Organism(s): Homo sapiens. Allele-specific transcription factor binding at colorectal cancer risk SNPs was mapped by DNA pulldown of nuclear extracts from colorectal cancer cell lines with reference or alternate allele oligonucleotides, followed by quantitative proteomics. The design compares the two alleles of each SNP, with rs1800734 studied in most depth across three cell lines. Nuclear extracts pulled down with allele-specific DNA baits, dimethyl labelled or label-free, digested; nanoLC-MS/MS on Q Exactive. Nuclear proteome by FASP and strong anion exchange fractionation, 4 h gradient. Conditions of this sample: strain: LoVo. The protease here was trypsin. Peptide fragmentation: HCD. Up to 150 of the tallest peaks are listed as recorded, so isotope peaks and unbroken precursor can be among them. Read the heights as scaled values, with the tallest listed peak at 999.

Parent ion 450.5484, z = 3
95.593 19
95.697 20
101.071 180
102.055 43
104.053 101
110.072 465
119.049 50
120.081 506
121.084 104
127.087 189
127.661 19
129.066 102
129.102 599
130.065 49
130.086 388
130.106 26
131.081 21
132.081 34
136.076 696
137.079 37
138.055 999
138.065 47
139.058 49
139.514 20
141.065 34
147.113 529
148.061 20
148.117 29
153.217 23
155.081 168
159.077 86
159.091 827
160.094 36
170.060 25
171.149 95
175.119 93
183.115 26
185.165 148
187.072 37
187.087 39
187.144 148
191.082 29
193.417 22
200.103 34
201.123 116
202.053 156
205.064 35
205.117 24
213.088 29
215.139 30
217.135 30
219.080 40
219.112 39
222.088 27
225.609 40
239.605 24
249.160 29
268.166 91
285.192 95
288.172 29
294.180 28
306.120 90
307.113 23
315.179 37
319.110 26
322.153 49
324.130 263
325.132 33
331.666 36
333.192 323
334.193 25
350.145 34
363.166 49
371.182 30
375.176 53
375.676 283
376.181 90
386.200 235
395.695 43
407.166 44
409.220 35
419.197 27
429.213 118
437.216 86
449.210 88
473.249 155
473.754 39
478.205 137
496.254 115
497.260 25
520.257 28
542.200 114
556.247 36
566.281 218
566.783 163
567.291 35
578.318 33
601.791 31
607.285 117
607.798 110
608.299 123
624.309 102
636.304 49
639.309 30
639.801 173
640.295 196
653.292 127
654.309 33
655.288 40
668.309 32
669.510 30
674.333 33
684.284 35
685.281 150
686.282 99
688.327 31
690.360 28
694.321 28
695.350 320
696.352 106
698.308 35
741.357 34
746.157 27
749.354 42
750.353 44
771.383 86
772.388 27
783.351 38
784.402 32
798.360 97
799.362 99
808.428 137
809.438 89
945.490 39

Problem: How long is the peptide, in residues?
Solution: 11 amino acid residues.

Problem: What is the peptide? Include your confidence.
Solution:
#1 AM(+15.99)GEHLAQYWK 0.99

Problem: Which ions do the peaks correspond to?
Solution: immonium W 159.091; immonium Y 136.076; y1-H2O 129.102; y1 147.113; immonium H 110.072; y1-NH3 130.086; y2 333.192; y5 695.350; GEH internal 324.130; y9++ 566.281; immonium Q 101.071; y10++ 639.801; b2-CH4SO 155.081; y9++ isotope 566.783; y7++ 473.249; b5-CH4SO 478.205; y6 808.428; y10-CH4SO++ isotope 608.299; precursor-CH4SO+++ 429.213; y4-NH3 607.285; y3 496.254; b5 542.200; y10-CH4SO++ 607.798; y5 isotope 696.352; y4 624.309; immonium M 104.053; GEH-H2O internal 306.120; y6 isotope 809.438; GEHL internal 437.216; AQY internal 363.166; immonium E 102.055; b2 219.080; b6 655.288; y7 945.490; y7++ isotope 473.754; immonium Y isotope 137.079; y2-H2O 315.179; immonium W isotope 160.094; GEH internal isotope 325.132; y1 isotope 148.117; a2 191.082; y1-H2O isotope 130.106; y3 isotope 497.260; y2 isotope 334.193

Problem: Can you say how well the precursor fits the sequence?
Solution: Taking 450.5484 as the calculated m/z, the error equals 0.0 ppm.